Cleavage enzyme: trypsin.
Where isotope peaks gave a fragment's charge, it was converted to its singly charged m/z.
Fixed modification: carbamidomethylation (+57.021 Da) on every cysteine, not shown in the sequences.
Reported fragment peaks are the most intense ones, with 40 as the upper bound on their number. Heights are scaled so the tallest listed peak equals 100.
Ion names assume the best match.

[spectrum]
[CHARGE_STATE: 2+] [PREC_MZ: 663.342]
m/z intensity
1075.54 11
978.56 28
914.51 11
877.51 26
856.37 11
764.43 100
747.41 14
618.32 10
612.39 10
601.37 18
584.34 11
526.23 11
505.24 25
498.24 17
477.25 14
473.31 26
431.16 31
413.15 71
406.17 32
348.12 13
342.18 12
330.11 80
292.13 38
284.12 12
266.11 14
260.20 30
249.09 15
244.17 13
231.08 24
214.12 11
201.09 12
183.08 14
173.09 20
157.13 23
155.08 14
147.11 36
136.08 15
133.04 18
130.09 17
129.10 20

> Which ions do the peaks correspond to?
- 129.10: y1-H2O
- 130.09: y1-NH3
- 136.08: imm. Y
- 147.11: y1
- 173.09: a2
- 183.08: b2-H2O
- 201.09: b2
- 214.12: internal-NV
- 231.08: internal-M(+15.99)T-H2O
- 249.09: internal-M(+15.99)T
- 260.20: y2
- 284.12: b3-CH4SO
- 292.13: internal-YQ
- 330.11: b3-H2O
- 342.18: internal-QNV
- 348.12: b3
- 406.17: internal-YQN
- 431.16: b4-H2O
- 473.31: y4
- 505.24: internal-YQNV
- 584.34: y5-NH3
- 601.37: y5
- 764.43: y6
- 877.51: y7
- 978.56: y8

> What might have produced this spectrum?
EAM(+15.99)TIYQNVLK
Confidence in the match: 99%
Alternative assignments: none

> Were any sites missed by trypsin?
It has none.